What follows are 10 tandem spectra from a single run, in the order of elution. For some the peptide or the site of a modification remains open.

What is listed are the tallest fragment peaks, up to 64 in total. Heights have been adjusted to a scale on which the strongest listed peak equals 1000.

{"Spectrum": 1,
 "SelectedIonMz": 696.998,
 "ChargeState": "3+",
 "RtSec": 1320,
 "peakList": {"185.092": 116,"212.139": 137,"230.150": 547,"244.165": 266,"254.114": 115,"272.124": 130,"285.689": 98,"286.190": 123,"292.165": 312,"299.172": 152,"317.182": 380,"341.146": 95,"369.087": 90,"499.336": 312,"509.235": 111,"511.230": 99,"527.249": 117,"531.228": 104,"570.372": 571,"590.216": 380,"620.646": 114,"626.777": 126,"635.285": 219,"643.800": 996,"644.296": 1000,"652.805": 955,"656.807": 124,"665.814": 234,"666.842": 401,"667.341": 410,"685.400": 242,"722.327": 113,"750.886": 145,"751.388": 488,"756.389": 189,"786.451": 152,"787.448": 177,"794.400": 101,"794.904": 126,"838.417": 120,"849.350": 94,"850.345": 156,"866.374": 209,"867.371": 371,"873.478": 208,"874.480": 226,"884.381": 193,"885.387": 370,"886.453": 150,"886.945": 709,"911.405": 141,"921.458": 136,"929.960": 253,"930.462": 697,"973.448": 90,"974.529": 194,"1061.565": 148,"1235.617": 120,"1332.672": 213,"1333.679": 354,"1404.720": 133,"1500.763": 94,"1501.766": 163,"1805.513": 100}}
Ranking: no confident match
Precursor neutral mass: 2087.972 Da
Part of the spectrum fits: TKSPSSPAPSSSTSTDAPVKR (3+, m/z 696.69): 230.150: b2 | 317.182: b3 | 499.336: y4 | 570.372: y5 | 685.400: y6 | 756.389: b8 | 786.451: y7 | 873.478: y8 | 974.529: y9 | 1061.565: y10 | 1235.617: y12 | 1332.672: y13 | 1500.763: y15

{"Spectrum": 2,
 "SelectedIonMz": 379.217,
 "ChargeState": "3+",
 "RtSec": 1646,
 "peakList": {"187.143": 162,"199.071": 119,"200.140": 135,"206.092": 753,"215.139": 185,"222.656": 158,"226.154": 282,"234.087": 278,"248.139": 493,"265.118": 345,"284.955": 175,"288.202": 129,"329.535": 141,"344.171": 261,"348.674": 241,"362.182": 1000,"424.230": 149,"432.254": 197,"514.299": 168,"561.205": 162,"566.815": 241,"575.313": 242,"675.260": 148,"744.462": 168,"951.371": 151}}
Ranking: not identified
Precursor neutral mass: 1134.629 Da

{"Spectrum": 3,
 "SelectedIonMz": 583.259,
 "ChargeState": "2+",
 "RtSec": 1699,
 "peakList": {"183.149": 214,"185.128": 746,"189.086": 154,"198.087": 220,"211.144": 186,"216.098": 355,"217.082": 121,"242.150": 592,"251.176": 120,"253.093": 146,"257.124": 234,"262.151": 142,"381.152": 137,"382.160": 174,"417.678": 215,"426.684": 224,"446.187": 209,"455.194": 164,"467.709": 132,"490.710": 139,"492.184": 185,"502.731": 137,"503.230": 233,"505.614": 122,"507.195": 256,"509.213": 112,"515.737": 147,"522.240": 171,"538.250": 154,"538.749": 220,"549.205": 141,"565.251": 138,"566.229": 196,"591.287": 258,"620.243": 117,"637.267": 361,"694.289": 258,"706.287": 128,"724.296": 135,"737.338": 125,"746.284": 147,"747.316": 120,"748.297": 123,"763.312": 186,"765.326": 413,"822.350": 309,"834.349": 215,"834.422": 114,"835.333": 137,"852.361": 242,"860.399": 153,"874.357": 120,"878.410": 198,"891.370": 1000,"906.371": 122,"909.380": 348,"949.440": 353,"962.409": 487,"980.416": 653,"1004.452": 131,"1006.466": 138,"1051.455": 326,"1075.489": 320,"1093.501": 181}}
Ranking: {"SEDSGVTWER": 0.45}
Precursor neutral mass: 1164.503 Da
Identified fragments: 189.086: a2 | 217.082: b2 | 591.287: y4 | 834.422: y7 | 949.440: y8

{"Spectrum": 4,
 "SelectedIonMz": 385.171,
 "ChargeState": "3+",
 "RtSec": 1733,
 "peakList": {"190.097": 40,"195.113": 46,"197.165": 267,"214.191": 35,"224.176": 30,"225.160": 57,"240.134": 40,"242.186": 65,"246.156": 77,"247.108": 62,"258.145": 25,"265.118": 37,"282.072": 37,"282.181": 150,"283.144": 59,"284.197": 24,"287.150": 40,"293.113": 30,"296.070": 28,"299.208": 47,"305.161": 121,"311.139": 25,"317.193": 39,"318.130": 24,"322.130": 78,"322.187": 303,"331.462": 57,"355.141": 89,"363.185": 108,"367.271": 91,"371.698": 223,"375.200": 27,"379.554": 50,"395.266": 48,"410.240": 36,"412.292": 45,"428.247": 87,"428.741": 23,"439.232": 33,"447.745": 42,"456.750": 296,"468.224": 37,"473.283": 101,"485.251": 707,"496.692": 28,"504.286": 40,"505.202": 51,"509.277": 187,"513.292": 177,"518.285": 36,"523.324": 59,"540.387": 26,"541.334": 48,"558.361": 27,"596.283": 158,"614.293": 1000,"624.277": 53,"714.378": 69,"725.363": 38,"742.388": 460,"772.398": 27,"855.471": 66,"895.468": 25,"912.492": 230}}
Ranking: {"M(ox)STFGEYFR": 0.40}
Precursor neutral mass: 1152.491 Da
Identified fragments: 305.161: y2-NH3 | 322.187: y2 | 468.224: y3-NH3 | 485.251: y3 | 596.283: y4-H2O | 614.293: y4

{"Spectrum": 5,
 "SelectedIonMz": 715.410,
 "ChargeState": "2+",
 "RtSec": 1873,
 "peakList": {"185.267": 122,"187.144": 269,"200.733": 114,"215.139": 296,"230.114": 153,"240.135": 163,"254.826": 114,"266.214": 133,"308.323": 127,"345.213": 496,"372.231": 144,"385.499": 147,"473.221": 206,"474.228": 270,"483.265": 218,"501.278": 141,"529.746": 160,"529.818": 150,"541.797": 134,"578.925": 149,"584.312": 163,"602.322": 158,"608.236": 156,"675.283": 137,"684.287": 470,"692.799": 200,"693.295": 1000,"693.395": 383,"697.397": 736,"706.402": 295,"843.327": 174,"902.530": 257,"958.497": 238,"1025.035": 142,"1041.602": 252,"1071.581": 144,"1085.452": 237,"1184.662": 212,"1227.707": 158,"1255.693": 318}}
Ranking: {"AATQREVTTLLAR": 0.90}
Modifications: none | Theoretical neutral mass: 1428.8049 Da | Precursor neutral mass: 1428.805 Da
Identified fragments: 529.818: y9++ | 706.402: precursor-H2O++ | 902.530: y8 | 958.497: b9 | 1041.602: y9-NH3 | 1071.581: b10 | 1184.662: b11 | 1227.707: a12 | 1255.693: b12

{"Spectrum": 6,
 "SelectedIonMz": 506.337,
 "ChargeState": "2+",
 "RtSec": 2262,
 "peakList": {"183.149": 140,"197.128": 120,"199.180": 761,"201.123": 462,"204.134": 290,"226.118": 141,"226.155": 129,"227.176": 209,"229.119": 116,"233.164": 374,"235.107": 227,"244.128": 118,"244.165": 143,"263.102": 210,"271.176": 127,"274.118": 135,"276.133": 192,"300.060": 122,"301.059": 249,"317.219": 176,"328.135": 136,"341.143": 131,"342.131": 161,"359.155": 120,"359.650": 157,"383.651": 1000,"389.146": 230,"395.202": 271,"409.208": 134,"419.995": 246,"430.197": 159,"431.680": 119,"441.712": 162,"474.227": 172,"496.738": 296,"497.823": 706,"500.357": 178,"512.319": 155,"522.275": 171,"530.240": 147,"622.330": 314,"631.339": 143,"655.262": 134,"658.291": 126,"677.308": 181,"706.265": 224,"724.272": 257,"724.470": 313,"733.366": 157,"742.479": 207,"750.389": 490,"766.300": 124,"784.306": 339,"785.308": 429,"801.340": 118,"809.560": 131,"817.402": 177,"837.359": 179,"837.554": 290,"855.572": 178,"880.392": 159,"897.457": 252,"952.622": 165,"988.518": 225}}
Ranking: {"RILELVLR": 0.75}
Precursor neutral mass: 1010.659 Da
Identified fragments: 271.176: y2-NH3 | 497.823: precursor-NH3++ | 500.357: y4 | 512.319: b4 | 724.470: b6 | 742.479: y6 | 809.560: a7 | 837.554: b7 | 855.572: y7
Probable second peptide in the scan: IFQNLYGR (2+, m/z 505.77): 395.202: y3 | 622.330: y5 | 750.389: y6 | 897.457: y7

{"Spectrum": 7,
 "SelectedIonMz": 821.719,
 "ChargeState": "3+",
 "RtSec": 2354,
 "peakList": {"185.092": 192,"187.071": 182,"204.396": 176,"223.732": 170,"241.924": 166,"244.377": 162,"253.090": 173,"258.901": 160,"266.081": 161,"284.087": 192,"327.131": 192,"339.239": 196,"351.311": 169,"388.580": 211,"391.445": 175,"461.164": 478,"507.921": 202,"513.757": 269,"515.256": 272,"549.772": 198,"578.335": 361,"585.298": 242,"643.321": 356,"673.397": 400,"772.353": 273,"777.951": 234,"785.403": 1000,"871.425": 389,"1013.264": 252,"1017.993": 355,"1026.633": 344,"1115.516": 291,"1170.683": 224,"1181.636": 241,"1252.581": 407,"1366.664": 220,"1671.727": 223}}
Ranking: {"AGEDGPGNTWLLHDNTPGAWQAR": 0.60}
Precursor neutral mass: 2462.135 Da
Identified fragments: 785.403: y7 | 1115.516: y10 | 1252.581: y11

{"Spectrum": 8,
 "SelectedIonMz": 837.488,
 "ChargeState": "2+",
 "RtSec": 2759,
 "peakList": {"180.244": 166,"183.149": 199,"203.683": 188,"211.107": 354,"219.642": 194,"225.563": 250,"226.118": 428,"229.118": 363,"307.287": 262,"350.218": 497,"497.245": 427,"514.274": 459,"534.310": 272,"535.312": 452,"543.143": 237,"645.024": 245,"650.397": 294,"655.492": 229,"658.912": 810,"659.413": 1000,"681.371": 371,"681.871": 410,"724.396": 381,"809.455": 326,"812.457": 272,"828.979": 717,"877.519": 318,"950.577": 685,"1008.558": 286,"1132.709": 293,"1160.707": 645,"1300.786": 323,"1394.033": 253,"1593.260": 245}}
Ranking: {"(ac)-SVEPLRPLLLPQNR": 0.85}
Modifications: acetylation on the N-terminus | Theoretical neutral mass: 1672.9624 Da | Precursor neutral mass: 1672.961 Da
Identified fragments: 211.107: b2-H2O | 229.118: b2 | 497.245: y4-NH3 | 514.274: y4 | 650.397: y11-NH3++ | 658.912: y11++ | 659.413: y11++ iso1 | 724.396: b6 | 828.979: precursor-NH3++ | 950.577: y8 | 1132.709: a10 | 1160.707: b10

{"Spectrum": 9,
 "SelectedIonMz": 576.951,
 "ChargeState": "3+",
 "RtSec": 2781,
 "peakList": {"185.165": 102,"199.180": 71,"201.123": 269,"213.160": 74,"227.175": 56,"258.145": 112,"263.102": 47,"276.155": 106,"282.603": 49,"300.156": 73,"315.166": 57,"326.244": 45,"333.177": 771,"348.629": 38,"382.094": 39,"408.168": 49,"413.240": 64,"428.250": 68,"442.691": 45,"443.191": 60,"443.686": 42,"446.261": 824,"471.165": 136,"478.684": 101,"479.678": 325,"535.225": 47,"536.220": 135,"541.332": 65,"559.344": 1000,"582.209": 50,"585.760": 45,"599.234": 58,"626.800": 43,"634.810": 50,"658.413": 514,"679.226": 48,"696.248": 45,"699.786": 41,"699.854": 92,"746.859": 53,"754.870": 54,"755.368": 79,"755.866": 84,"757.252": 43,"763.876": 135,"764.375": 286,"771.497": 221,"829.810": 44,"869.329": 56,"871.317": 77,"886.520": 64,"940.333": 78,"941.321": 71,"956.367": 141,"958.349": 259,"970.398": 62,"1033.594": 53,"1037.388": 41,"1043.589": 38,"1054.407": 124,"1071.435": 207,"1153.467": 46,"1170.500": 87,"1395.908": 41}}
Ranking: unassigned
Precursor neutral mass: 1727.831 Da

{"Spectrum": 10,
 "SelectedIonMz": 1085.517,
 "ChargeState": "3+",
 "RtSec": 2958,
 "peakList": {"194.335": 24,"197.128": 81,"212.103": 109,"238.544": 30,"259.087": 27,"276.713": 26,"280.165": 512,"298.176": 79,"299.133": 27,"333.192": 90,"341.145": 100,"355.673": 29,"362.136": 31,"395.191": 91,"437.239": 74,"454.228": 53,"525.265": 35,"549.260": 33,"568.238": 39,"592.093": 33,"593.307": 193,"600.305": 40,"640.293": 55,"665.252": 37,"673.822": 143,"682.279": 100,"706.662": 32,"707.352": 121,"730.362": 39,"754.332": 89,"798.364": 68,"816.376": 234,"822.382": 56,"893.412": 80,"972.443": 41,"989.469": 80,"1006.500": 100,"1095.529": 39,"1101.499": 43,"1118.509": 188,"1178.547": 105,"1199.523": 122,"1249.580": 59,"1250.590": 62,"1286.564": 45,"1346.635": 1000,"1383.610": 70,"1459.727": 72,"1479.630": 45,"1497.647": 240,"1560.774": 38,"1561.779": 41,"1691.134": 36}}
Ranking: none found
Precursor neutral mass: 3253.529 Da
Part of the spectrum fits: NPSPGDNPPLEYTDPVTIPAGDIADNPYWK (3+, m/z 1085.18): 212.103: b2 | 299.133: b3 | 333.192: y2 | 568.238: b6 | 593.307: y4 | 682.279: b7 | 707.352: y5 | 822.382: y6 | 893.412: y7 | 989.469: b10 | 1006.500: y8 | 1118.509: b11 | 1178.547: y10 | 1249.580: y11 | 1346.635: y12 | 1459.727: y13 | 1497.647: b14 | 1560.774: y14

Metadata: Organism of origin: Thermochaetoides thermophila. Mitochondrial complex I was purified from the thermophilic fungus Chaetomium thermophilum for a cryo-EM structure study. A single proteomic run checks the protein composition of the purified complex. Recorded for this sample: material: purified mitochondrial complex I. Enzymatic digestion was performed using trypsin. Instrument: Orbitrap Fusion Lumos (fragmentation by HCD).